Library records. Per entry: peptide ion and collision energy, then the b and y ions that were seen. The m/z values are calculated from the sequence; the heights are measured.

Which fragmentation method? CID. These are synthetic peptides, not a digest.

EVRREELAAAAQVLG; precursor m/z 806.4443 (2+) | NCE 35
229.118	1	b2
288.192	5	y3
385.219	14	b3
416.250	3	y4
487.287	15	y5
492.267	24	b8(2+)
527.786	56	b9(2+)
541.320	108	b4
558.325	20	y6
563.304	97	b10(2+)
598.823	167	b11(2+)
614.338	16	y12(2+)
629.362	36	y7
662.852	735	b12(2+)
670.363	47	b5
692.389	36	y13(2+)
700.399	22	y8
712.386	461	b13(2+)
741.923	999	y14(2+)
768.928	260	b14(2+)
799.406	14	b6
813.483	5	y9
912.490	21	b7
942.525	7	y10
983.527	29	b8
1054.564	18	b9
1071.568	5	y11
1125.601	12	b10
1196.638	15	b11
1227.669	39	y12
1324.697	5	b12
1383.770	1	y13
1423.765	2	b13

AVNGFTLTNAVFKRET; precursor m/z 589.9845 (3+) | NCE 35
171.113	23	b2
203.108	1	y3(2+)
249.108	1	y2
267.156	2	y4(2+)
285.156	26	b3
340.690	4	y5(2+)
342.177	18	b4
390.224	19	y6(2+)
405.209	6	y3
425.743	5	y7(2+)
482.764	29	y8(2+)
489.246	33	b5
533.288	334	y9(2+)
533.304	334	y4
589.830	1	y10(2+)
590.293	1	b6
640.354	246	y11(2+)
680.373	14	y5
682.372	3	b13(2+)
703.377	5	b7
713.888	231	y12(2+)
742.399	440	y13(2+)
760.423	4	b14(2+)
779.441	7	y6
799.420	999	y14(2+)
804.425	11	b8
824.944	16	b15(2+)
848.954	8	y15(2+)
850.478	6	y7
918.468	2	b9
964.521	4	y8
989.505	1	b10
1065.569	1	y9
1088.573	1	b11
1178.653	1	y10
1235.642	1	b12

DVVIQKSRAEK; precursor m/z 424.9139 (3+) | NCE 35
147.113	7	y1
174.100	1	y3(2+)
215.103	84	b2
252.150	1	y4(2+)
276.155	1	y2
295.666	12	y5(2+)
314.171	23	b3
342.208	2	b6(2+)
347.193	4	y3
359.714	8	y6(2+)
423.743	1	y7(2+)
427.255	2	b4
463.775	5	b8(2+)
480.285	285	y8(2+)
499.293	4	b9(2+)
503.294	3	y4
529.819	999	y9(2+)
555.314	10	b5
563.814	19	b10(2+)
579.354	10	y10(2+)
590.326	10	y5
683.409	3	b6
718.421	10	y6
770.441	1	b7
846.479	4	y7
926.542	1	b8
959.563	1	y8
997.579	1	b9
1058.632	1	y9

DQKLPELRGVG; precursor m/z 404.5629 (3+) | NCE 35
175.108	3	y2
194.619	1	y4(2+)
232.129	8	y3
243.140	7	b4(2+)
244.093	123	b2
251.161	29	y5(2+)
291.666	26	b5(2+)
315.682	3	y6(2+)
356.187	87	b6(2+)
364.208	546	y7(2+)
372.188	38	b3
388.230	82	y4
412.729	5	b7(2+)
420.751	38	y8(2+)
484.798	999	y9(2+)
485.272	999	b4
490.780	36	b8(2+)
501.314	250	y5
519.291	33	b9(2+)
548.827	18	y10(2+)
568.825	100	b10(2+)
582.325	5	b5
630.357	64	y6
711.367	23	b6
727.410	57	y7
824.451	1	b7
840.494	6	y8
968.589	1	y9

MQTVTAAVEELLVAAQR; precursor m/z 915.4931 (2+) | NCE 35
260.106	1	b2
303.178	5	y2
361.154	5	b3
374.215	35	y3
445.252	89	y4
450.269	1	y8(2+)
460.222	3	b4
544.320	66	y5
561.270	5	b5
564.325	2	y10(2+)
632.307	3	b6
635.362	12	y12(2+)
657.404	39	y6
703.344	18	b7
770.488	28	y7
785.944	18	y15(2+)
802.413	999	b8
899.531	20	y8
931.455	3	b9
1028.573	56	y9
1060.498	11	b10
1127.642	32	y10
1173.582	21	b11
1198.679	32	y11
1269.716	36	y12
1286.666	31	b12
1370.764	28	y13
1385.734	44	b13
1456.772	27	b14
1469.832	3	y14
1527.809	5	b15
1570.880	5	y15
1655.867	19	b16

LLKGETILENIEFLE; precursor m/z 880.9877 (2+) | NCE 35
261.145	142	y2
355.270	35	b3
378.237	1	b7(2+)
408.213	165	y3
412.292	24	b4
434.779	2	b8(2+)
499.300	2	b9(2+)
537.255	215	y4
541.334	180	b5
556.322	20	b10(2+)
612.864	46	b11(2+)
642.382	369	b6
650.340	91	y5
677.385	298	b12(2+)
750.919	639	b13(2+)
755.466	999	b7
764.383	237	y6
767.904	67	y13(2+)
807.461	915	b14(2+)
824.446	75	y14(2+)
868.550	490	b8
893.425	90	y7
997.593	724	b9
1006.509	574	y8
1111.636	278	b10
1119.593	104	y9
1220.641	115	y10
1224.720	768	b11
1349.683	6	y11
1353.762	832	b12
1406.705	134	y12
1500.831	538	b13
1534.800	57	y13
1613.915	26	b14

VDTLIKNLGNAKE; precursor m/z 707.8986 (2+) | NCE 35
215.103	20	b2
276.155	56	y2
316.150	95	b3
316.174	95	y6(2+)
347.193	38	y3
373.196	1	y7(2+)
392.732	1	b7(2+)
429.234	98	b4
437.243	12	y8(2+)
449.274	3	b8(2+)
461.235	28	y4
477.785	5	b9(2+)
493.785	79	y9(2+)
518.257	143	y5
534.806	10	b10(2+)
542.318	104	b5
550.327	58	y10(2+)
570.325	43	b11(2+)
600.851	999	y11(2+)
631.341	70	y6
634.372	165	b12(2+)
658.364	111	y12(2+)
670.413	17	b6
745.384	271	y7
784.456	43	b7
873.479	428	y8
897.540	111	b8
954.562	41	b9
986.563	306	y9
1068.605	73	b10
1099.647	39	y10
1139.642	186	b11
1200.695	24	y11
1267.737	12	b12
1315.722	3	y12

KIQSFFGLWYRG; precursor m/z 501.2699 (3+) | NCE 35
198.106	7	y3(2+)
229.142	11	b4(2+)
232.140	31	y2
242.186	25	b2
291.145	383	y4(2+)
347.687	154	y5(2+)
370.245	93	b3
376.198	138	y6(2+)
376.211	138	b6(2+)
395.204	580	y3
404.721	73	b7(2+)
449.732	269	y7(2+)
457.277	53	b4
461.263	932	b8(2+)
523.266	14	y8(2+)
554.303	392	b9(2+)
566.782	45	y9(2+)
581.283	999	y4
604.345	103	b5
630.812	46	y10(2+)
635.835	38	b10(2+)
687.354	49	y11(2+)
694.367	70	y5
713.885	334	b11(2+)
751.389	196	y6
751.414	196	b6
808.435	175	b7
898.457	13	y7
921.519	223	b8
1107.599	1	b9

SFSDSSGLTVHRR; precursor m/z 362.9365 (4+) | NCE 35
111.078	1	y2(3+)
156.765	37	y3(3+)
166.114	9	y2(2+)
175.119	75	y1
189.787	8	y4(3+)
223.470	16	y5(3+)
235.108	278	b2
261.165	80	y6(3+)
280.172	257	y7(3+)
284.177	64	y4(2+)
309.182	212	y8(3+)
322.140	28	b3
331.220	54	y2
334.701	451	y5(2+)
338.193	35	y9(3+)
391.243	277	y6(2+)
405.546	726	y11(3+)
419.754	999	y7(2+)
437.167	89	b4
454.569	114	y12(3+)
463.270	241	y8(2+)
468.279	11	y3
506.786	229	y9(2+)
524.199	88	b5
564.299	11	y10(2+)
567.347	8	y4
611.231	26	b6
668.252	36	b7
668.395	36	y5
781.336	3	b8
781.479	3	y6

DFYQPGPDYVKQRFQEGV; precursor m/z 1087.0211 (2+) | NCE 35
426.166	41	b3
432.209	8	y4
554.225	16	b4
579.277	9	y5
627.336	17	y10(2+)
651.277	12	b5
684.849	3	y11(2+)
708.299	8	b6
733.375	32	y12(2+)
735.378	88	y6
761.886	31	y13(2+)
805.352	6	b7
810.412	999	y14(2+)
863.437	126	y7
871.420	20	b14(2+)
874.442	19	y15(2+)
920.378	19	b8
935.450	49	b15(2+)
955.973	107	y16(2+)
991.532	203	y8
999.971	163	b16(2+)
1028.482	25	b17(2+)
1029.508	547	y17(2+)
1090.600	22	y9
1182.510	30	b10
1253.664	220	y10
1310.605	4	b11
1368.691	10	y11
1438.664	23	b12
1465.743	61	y12
1522.765	46	y13
1594.765	20	b13
1619.818	345	y14
1741.833	11	b14
1747.876	2	y15
1869.892	1	b15
1910.940	1	y16

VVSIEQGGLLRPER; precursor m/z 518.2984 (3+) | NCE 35
175.119	1	y1
199.144	56	b2
201.111	2	y3(2+)
286.176	10	b3
392.245	3	y6(2+)
399.260	4	b4
401.214	4	y3
420.756	5	y7(2+)
449.267	14	y8(2+)
513.296	17	y9(2+)
528.303	1	b5
557.315	1	y4
576.840	5	b11(2+)
577.817	127	y10(2+)
634.359	63	y11(2+)
656.361	3	b6
677.875	999	y12(2+)
689.888	2	b13(2+)
713.383	1	b7
727.410	31	y13(2+)
770.404	1	b8
783.484	1	y6
883.488	1	b9
996.572	1	b10
1154.628	1	y10

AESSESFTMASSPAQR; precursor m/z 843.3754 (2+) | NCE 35
288.119	20	b3
303.178	11	y2
374.215	29	y3
375.151	14	b4
424.208	9	y8(2+)
471.267	999	y4
474.732	22	y9(2+)
504.194	55	b5
548.266	6	y10(2+)
558.299	894	y5
591.226	50	b6
645.331	757	y6
656.304	21	y12(2+)
699.820	49	y13(2+)
716.369	783	y7
738.294	122	b7
743.336	96	y14(2+)
847.409	9	y8
948.457	502	y9
970.382	218	b9
1041.419	245	b10
1095.525	144	y10
1128.451	244	b11
1182.557	252	y11
1215.483	205	b12
1311.600	35	y12
1312.536	37	b13
1383.573	24	b14
1398.632	13	y13
1485.664	9	y14
1511.632	64	b15

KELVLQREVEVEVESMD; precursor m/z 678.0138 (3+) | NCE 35
258.145	6	b2
265.085	41	y2
292.194	4	b5(2+)
352.117	44	y3
356.224	4	b6(2+)
371.229	6	b3
434.274	5	b7(2+)
470.297	16	b4
481.160	60	y4
498.795	15	b8(2+)
548.330	54	b9(2+)
580.228	45	y5
583.381	20	b5
612.851	120	b10(2+)
661.301	115	y11(2+)
662.385	198	b11(2+)
709.271	49	y6
711.440	15	b6
725.330	102	y12(2+)
726.906	235	b12(2+)
776.441	414	b13(2+)
781.872	10	y13(2+)
808.339	20	y7
840.962	732	b14(2+)
867.541	14	b7
884.478	999	b15(2+)
887.948	30	y15(2+)
937.382	17	y8
949.998	477	b16(2+)
952.469	35	y16(2+)
996.584	6	b8
1036.450	4	y9
1095.652	6	b9
1165.493	1	y10
1224.695	1	b10
1321.594	1	y11
1323.763	1	b11
1452.806	1	b12

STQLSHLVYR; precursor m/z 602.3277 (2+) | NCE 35
175.119	20	y1
189.087	12	b2
317.146	98	b3
338.182	215	y2
344.200	31	y5(2+)
384.206	4	b7(2+)
387.716	22	y6(2+)
430.230	79	b4
437.251	249	y3
444.259	42	y7(2+)
508.288	287	y8(2+)
515.272	8	b9(2+)
517.262	43	b5
550.335	329	y4
558.812	190	y9(2+)
654.321	65	b6
687.394	508	y5
767.405	184	b7
774.426	999	y6
866.473	203	b8
887.510	502	y7
1015.568	124	y8
1029.536	90	b9
1116.616	1	y9